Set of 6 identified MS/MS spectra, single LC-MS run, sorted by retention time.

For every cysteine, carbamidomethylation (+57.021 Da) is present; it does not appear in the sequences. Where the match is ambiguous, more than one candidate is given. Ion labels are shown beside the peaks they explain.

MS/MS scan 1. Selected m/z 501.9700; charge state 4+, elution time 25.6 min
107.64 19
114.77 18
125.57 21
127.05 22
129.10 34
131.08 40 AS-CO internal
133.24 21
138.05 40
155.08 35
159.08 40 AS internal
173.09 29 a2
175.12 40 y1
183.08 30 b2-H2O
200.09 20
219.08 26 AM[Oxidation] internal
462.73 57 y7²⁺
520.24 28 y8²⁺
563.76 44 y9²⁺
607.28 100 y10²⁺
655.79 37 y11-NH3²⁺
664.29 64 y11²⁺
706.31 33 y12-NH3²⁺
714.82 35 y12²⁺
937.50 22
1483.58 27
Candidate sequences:
1. EASAAM[Oxidation]TNSSDRPCQAHR	90%
PTMs: oxidation on M6 | Elemental formula: C76H125N29O31S2 | Precursor error: -1.4 ppm | Matched intensity: 68% | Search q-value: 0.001 | Order not fixed by the main ion series: E1-M6, R12-H17

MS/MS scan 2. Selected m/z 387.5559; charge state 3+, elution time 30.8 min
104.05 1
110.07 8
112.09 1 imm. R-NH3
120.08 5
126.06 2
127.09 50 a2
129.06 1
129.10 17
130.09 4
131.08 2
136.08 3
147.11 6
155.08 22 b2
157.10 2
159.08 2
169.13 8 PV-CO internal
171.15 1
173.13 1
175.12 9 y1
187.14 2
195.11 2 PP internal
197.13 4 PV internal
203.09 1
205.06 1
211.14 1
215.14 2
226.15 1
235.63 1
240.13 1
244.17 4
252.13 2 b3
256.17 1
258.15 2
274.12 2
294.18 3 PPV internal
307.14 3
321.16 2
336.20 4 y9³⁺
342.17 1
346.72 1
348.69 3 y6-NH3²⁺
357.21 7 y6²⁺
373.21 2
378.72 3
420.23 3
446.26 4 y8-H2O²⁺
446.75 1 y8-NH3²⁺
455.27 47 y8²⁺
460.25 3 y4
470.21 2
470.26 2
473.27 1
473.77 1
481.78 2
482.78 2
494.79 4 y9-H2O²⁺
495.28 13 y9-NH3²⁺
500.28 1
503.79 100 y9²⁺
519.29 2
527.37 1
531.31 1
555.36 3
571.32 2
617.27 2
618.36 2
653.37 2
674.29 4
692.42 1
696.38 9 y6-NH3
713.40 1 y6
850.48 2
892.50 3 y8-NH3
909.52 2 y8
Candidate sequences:
1. GPPPVPRPTSR	99%
PTMs: none | Elemental formula: C51H85N17O14 | Precursor error: -0.3 ppm | Matched intensity: 71% | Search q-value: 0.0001 | Order not fixed by the main ion series: G1-P2, P4-V5, P6-R7, P8-S10

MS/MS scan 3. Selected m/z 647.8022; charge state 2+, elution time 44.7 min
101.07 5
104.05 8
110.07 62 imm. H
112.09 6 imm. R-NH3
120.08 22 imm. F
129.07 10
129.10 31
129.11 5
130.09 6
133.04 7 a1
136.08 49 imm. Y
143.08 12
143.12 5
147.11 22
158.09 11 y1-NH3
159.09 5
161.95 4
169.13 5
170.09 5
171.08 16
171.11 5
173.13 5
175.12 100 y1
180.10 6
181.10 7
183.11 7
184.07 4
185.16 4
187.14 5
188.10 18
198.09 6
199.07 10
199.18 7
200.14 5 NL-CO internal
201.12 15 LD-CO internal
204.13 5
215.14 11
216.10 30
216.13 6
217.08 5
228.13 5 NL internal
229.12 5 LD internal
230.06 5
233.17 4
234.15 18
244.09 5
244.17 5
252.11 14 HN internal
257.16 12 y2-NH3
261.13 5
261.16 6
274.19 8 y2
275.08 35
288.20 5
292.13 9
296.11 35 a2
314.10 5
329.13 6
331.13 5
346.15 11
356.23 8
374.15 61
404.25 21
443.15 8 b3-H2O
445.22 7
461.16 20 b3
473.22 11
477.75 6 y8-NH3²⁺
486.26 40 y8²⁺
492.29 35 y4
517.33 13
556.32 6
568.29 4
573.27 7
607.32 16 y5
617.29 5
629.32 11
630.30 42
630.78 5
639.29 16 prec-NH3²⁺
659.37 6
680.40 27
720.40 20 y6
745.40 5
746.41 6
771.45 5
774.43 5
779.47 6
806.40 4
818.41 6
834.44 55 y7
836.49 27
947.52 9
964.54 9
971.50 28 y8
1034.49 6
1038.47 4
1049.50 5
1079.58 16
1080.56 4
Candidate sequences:
1. CYHNLDAFVR	99%
PTMs: only the fixed ones | Elemental formula: C57H83N17O16S | Precursor error: -2.0 ppm | Matched intensity: 44% | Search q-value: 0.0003 | Order not fixed by the main ion series: C1-Y2, A7-F8

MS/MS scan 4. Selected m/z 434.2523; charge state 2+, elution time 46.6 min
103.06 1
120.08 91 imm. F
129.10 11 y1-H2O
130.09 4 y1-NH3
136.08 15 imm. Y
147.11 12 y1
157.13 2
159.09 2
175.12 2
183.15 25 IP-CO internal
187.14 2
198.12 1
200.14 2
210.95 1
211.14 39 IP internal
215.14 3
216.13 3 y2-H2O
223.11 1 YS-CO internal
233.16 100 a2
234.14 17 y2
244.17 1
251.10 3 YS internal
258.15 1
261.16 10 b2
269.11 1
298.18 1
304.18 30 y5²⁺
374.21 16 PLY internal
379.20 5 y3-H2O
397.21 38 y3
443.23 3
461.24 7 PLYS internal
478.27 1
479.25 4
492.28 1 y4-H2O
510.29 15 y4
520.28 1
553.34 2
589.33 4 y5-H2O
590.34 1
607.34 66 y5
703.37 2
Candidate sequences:
1. FIPLYSK	99%
PTMs: none | Elemental formula: C44H66N8O10 | Precursor error: -0.2 ppm | Matched intensity: 93% | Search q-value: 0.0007 | Order not fixed by the main ion series: F1-I2

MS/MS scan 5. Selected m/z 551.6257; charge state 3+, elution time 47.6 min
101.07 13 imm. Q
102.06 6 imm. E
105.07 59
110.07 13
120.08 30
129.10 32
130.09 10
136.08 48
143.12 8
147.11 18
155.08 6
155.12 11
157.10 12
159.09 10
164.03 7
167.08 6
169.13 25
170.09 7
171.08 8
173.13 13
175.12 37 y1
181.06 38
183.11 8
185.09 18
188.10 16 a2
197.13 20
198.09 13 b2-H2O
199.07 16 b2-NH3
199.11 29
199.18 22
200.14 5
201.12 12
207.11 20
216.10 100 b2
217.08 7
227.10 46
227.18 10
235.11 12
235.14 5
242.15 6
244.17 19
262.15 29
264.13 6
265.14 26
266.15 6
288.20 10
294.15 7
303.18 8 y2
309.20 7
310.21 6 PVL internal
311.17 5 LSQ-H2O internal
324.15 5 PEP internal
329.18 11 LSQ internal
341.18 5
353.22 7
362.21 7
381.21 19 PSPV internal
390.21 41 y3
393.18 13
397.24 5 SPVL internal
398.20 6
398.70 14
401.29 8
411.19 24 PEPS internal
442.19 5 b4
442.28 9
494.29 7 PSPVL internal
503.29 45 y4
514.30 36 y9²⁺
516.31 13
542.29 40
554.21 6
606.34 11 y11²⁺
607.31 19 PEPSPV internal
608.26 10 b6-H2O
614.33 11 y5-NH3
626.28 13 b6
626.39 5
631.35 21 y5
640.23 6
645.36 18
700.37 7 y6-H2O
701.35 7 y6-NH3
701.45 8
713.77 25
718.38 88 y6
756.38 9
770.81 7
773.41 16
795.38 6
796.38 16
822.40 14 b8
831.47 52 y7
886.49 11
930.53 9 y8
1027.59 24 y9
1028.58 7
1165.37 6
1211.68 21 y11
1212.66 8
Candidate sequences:
1. SQPEPSPVLSQLSQR	99%
PTMs: none | Elemental formula: C70H117N21O25 | Precursor error: +1.4 ppm | Matched intensity: 43% | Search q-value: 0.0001 | Order not fixed by the main ion series: S1-Q2, P3-E4, P5-S6

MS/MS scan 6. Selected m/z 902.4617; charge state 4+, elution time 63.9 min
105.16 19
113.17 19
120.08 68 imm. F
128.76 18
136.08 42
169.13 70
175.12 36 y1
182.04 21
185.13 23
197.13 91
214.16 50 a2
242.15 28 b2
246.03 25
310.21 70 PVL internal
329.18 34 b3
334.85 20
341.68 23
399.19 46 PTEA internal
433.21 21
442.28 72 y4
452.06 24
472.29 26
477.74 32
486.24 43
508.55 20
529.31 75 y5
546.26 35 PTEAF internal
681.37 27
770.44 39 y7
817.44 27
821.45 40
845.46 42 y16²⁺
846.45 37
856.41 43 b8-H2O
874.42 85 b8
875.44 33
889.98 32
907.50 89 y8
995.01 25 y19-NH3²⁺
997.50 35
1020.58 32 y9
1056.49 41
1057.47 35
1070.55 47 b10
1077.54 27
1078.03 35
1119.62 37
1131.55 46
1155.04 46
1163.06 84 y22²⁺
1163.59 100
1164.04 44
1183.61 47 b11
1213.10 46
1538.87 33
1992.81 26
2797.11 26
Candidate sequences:
1. QLSPTEAFPVLVGDM[Oxidation]DNSGSLNAQVIHQLSPGLR	90%
PTMs: oxidation on M15 | Elemental formula: C156H252N44O52S | Precursor error: +0.8 ppm | Matched intensity: 44% | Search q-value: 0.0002 | Order not fixed by the main ion series: Q1-L2, P4-F8, P9-V10, G13-S18, G19-V25, Q28-L29, P31-L33

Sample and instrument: In terms of species, the sample is from Mus musculus. Digestion: trypsin. The instrument in this experiment was Q Exactive; ions were fragmented by HCD.